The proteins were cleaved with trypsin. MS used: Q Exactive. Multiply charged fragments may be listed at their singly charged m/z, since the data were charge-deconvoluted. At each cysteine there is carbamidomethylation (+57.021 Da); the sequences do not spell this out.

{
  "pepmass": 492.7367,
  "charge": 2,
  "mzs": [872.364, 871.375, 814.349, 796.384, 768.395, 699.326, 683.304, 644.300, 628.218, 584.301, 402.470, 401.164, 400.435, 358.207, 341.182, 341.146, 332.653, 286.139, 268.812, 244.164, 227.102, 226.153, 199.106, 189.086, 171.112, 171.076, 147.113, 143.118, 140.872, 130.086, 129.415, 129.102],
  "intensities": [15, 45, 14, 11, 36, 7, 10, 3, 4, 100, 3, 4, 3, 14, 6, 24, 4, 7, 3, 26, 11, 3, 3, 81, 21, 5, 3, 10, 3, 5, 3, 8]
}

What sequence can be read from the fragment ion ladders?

Precursor: m/z 492.7367; charge: 2+; neutral mass: 983.459 Da.

For the y series, read from the C-terminus and start from water plus a proton (19.018):
y1 147.113: +128.095 = K
y2 244.164: +97.051 = P
y3 358.207: +114.043 = N
y5 584.301: +226.094 = possibly E + P
y6 699.326: +115.025 = D
y7 814.349: +115.023 = D
y8 871.375: +57.026 = G
From the last y ion to the intact peptide (MH+): 113.09 = L/I

b ions, from the N-terminus, starting at a proton (1.007):
b2 171.112: +170.105 = possibly A + V, or G + L/I
b3 286.139: +115.027 = D
b4 401.164: +115.025 = D

Putting the steps together: LGDD[226.094 Da]NPK. This is not a full sequence. L = Leu or Ile.

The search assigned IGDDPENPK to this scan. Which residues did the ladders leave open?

226.094: PE, 226.095 by calculation
Its calculated mass is 983.456 Da, and the precursor gives 983.459.

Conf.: confident
Ion assignments:
m/z 147.113: y_1
m/z 244.164: y_2
m/z 358.207: y_3
m/z 584.301: y_5
m/z 699.326: y_6
m/z 814.349: y_7
m/z 871.375: y_8
m/z 171.112: b_2
m/z 286.139: b_3
m/z 401.164: b_4
m/z 129.102: y_1-H2O
m/z 130.086: y_1-NH3
m/z 226.153: y_2-H2O
m/z 341.182: y_3-NH3
m/z 143.118: a_2
m/z 199.106: internal PE-CO
m/z 227.102: internal PE
m/z 341.146: internal PEN